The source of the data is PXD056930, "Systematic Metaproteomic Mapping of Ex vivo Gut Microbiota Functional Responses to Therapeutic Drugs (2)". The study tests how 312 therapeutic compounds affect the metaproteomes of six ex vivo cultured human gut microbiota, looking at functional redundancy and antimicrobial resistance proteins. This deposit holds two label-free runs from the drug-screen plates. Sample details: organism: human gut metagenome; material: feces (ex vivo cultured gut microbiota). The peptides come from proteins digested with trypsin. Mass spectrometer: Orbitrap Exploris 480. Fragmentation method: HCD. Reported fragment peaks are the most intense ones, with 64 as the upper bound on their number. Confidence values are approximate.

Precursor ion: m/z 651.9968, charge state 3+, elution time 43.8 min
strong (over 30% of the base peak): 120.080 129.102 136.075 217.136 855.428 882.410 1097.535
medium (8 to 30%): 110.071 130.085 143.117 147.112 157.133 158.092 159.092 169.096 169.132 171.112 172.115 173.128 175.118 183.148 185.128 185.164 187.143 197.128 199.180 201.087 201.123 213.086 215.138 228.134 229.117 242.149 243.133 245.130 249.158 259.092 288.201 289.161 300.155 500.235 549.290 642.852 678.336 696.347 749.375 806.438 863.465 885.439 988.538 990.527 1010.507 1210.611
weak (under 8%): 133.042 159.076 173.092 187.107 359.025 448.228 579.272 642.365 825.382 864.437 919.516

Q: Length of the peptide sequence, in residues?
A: The peptide has 18 residues.

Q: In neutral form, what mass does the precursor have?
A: Evaluating 3 × (m/z − 1.00728) gives 1952.969 Da.

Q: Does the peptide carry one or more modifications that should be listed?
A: No modification to report.

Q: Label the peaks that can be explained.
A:
ion	m/z
y1 +R	175.12
y3 +GG	289.16
y6 +MYI	696.35
y7 +E	825.38
y8 +G	882.41
y9 +K	1010.51
y10 +S	1097.54
y11 +I	1210.61
y16++	855.43
b2 +MI	245.13
y1-NH3	158.09
a2	217.14
IGG internal	228.13
IAG internal	242.15
GLE internal	300.16
imm. Y	136.08

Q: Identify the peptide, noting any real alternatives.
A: MIAGLEEISKGEMYIGGR, 0.99

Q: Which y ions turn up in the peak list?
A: y1, y3, y6, y7, y8, y9, y10, y11 and y16.

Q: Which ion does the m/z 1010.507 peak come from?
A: You are looking at y9 at m/z 1010.507, which corresponds to the last 9 residues (KGEMYIGGR), charge 1+.